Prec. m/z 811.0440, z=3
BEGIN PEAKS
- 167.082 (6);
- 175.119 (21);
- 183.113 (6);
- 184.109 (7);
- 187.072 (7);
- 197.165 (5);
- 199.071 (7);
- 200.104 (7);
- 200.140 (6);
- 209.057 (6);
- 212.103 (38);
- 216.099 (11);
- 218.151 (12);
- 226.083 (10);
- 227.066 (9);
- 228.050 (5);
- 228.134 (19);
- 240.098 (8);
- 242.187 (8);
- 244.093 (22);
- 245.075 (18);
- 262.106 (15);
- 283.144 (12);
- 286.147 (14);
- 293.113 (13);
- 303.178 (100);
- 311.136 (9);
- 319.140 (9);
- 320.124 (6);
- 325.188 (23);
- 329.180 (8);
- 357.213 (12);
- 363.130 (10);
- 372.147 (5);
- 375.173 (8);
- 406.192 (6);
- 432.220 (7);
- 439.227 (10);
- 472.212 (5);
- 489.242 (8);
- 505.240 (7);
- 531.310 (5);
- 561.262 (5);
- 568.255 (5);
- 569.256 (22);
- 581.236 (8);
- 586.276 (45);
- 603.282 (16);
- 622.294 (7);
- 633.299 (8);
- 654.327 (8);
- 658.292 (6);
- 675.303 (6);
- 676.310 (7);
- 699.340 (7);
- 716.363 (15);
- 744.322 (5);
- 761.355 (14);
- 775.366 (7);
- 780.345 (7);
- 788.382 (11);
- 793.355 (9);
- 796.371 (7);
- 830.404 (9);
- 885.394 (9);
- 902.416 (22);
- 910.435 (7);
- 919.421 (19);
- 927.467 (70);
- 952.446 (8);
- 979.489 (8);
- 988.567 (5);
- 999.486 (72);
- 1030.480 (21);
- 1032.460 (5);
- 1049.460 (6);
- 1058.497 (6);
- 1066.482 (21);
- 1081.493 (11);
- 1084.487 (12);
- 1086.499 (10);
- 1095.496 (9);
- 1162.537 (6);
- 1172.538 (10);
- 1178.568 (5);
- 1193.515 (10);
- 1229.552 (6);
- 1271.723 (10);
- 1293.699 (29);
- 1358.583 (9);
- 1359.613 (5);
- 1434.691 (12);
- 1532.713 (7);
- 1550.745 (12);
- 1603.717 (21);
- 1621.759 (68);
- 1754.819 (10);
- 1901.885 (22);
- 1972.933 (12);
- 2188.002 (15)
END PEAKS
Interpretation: FNKDQQSAFYEILNM(ox)PNLNE, 90%
PTMs: oxidation on M15; Share of listed intensity explained: 18%; Protein's organism: Staphylococcus aureus; Observed mass: 2430.110 Da; Peptide ends: one end was not made by the enzyme; Order taken from the database: F1-D4, S7-A8, I12-M15, P16-L18, N19-E20
Interpreted peaks: 262.106 y2, 586.276 y5, 505.240 b4, 633.299 b5, 761.355 b6, 919.421 b8, 1066.482 b9, 1229.552 b10, 1358.583 b11, 244.093 y2-H2O, 245.075 y2-NH3, 472.212 y4-NH3, 569.256 y5-NH3, 744.322 b6-NH3, 902.416 b8-NH3, 1049.460 b9-NH3

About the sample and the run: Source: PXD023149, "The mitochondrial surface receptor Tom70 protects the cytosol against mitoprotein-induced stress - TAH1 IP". Organism of origin: Saccharomyces cerevisiae. Experimental condition: material: cell lysate; extract: GFP-Trap immunoprecipitate. The enzyme used for digestion was trypsin. Note that the instrument was Q Exactive HF. Fragments with a clear isotope pattern were recalculated as singly charged ions.